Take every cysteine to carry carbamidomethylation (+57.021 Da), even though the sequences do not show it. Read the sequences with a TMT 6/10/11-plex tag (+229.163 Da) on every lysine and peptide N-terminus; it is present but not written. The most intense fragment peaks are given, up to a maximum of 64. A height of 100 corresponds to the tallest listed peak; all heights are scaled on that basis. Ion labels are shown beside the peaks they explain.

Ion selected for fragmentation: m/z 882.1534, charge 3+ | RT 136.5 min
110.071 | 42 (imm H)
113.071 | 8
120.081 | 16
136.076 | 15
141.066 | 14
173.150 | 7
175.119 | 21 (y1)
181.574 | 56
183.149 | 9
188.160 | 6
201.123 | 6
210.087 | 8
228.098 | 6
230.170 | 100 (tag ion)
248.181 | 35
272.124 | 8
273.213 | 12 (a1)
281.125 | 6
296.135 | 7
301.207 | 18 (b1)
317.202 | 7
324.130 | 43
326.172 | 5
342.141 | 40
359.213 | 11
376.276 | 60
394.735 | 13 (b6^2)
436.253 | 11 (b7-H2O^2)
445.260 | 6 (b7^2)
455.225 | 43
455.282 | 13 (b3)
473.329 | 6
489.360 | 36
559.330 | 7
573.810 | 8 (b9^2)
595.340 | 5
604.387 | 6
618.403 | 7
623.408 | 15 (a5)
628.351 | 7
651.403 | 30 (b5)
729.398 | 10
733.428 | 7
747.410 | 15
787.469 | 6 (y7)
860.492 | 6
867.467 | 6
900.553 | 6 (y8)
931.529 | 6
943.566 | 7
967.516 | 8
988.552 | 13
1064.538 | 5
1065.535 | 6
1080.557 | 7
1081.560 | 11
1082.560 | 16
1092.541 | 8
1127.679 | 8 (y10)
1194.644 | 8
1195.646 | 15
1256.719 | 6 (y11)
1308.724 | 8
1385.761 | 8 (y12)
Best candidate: APGPVHTQEIEENLLSLEVAIR
Reliability: 99%
Lower-ranked matches: none in contention
Molecular formula: C114[13C]4H195N30[15N]O37 | Calculated monoisotopic mass: 2643.4435 Da | Error: -1.9 ppm | Cleavages seen: 12 of 21 | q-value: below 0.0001 | Neutral mass: 2643.438 Da | Order not fixed by the main ion series: P2-G3, P4-V5, Q8-E9, N13-L14, S16-I21

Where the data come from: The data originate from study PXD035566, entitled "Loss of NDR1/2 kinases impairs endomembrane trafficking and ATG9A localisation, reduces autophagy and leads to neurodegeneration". Sample organism: Mus musculus. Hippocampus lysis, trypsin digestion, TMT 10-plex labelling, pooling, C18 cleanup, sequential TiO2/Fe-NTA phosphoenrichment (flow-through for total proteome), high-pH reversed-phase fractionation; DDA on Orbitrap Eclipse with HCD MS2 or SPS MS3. The sample: strain: C57BL/6J background; material: hippocampus; time: postnatal day 20; extract: total proteome (phospho-enrichment flow-through), high-pH reversed-phase fraction; tmt mix: 5 control and 5 Ndr1/2 double knockout hippocampi; fraction: high-pH fraction 4. The enzyme used for digestion was trypsin. Instrument = Orbitrap Eclipse; fragmentation = HCD.